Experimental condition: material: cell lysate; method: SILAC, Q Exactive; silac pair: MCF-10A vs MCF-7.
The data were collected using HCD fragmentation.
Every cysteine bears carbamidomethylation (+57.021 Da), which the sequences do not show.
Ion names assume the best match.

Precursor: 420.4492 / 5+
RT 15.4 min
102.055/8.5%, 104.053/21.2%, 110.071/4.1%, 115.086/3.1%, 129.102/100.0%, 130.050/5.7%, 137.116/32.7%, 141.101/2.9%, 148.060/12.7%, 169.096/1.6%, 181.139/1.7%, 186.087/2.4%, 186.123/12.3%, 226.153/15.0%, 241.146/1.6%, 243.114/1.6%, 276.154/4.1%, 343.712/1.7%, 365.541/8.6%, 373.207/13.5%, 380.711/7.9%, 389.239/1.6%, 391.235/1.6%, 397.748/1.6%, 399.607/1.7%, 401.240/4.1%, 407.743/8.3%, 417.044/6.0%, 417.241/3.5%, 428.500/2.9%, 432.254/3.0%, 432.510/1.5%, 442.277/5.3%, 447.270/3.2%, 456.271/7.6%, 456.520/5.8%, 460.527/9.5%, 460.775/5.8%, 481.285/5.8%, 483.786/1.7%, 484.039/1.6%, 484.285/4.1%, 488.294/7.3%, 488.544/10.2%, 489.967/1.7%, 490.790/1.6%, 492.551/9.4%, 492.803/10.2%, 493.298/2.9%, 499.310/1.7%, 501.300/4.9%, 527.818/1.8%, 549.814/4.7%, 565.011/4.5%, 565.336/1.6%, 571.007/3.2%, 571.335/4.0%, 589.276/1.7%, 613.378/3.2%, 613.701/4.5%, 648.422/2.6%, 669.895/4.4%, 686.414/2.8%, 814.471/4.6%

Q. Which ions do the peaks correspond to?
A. 148.060 -> y1 +E, 276.154 -> y2 +K, 373.207 -> y3 +P, 501.300 -> y4 +K, 686.414 -> y6 +GK, 343.712 -> y6^2+, 814.471 -> y8 +GA, 407.743 -> y8^2+, 549.814 -> y11^2+ +ANV, 571.007 -> y17^3+, 613.701 -> y18^3+ +K, 401.240 -> b7^2+, 130.050 -> y1-H2O, 243.114 -> b2-NH3, 417.044 -> precursor-NH3^5+, 186.087 -> internal GAG, 102.055 -> immonium E, 104.053 -> immonium M, 417.241 -> precursor-NH3^5+ 13C

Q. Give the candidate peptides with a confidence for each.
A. MKKVRGTAKANVGAGKKPKE
Assignment confidence: 0.99
Other candidates: none found